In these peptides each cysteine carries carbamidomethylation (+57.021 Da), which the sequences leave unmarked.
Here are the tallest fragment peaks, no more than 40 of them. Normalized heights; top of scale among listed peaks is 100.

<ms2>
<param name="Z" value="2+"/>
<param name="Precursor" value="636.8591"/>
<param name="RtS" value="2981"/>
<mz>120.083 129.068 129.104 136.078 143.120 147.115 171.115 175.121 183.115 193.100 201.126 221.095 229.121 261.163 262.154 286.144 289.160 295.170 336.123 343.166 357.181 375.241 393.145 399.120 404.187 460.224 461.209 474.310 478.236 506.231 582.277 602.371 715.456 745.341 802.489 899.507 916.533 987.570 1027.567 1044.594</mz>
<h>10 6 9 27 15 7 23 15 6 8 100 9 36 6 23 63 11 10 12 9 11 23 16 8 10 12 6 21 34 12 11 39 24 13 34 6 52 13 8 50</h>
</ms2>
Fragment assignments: y1 175.121, y2 262.154, y3 375.241, y4 474.310, y5 602.371, y6 715.456, y7 802.489, y8 916.533, y9 987.570, y10 1044.594, b2 229.121, b3 286.144, b4 357.181, y8-NH3 899.507, y10-NH3 1027.567, a2 201.126, internal GA 129.068, internal LG-CO 143.120, internal LG 171.115
Candidate peptides:
  DLGANSLQVLSR (99%)
Mods: none
Monoisotopic mass: 1271.6834 Da
Error: +15.9 ppm
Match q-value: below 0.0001
From protein: ABC transporter permease (CKN69_06890, A0A2R8A306)
Protein positions: 167-178
Species: Carnobacterium divergens
Neutral mass: 1271.704 Da
Order taken from the database: D1-L2

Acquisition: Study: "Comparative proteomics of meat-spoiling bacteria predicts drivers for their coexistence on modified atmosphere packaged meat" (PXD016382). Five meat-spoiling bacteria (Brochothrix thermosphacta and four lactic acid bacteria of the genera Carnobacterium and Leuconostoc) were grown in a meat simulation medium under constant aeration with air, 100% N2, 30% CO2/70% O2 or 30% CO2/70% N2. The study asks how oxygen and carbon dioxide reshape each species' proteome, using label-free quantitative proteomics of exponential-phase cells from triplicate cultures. Sample details: material: bacterial cells; medium: meat simulation medium; time: exponential growth phase. The proteins were cleaved with trypsin. Measured on Q Exactive HF-X (HCD).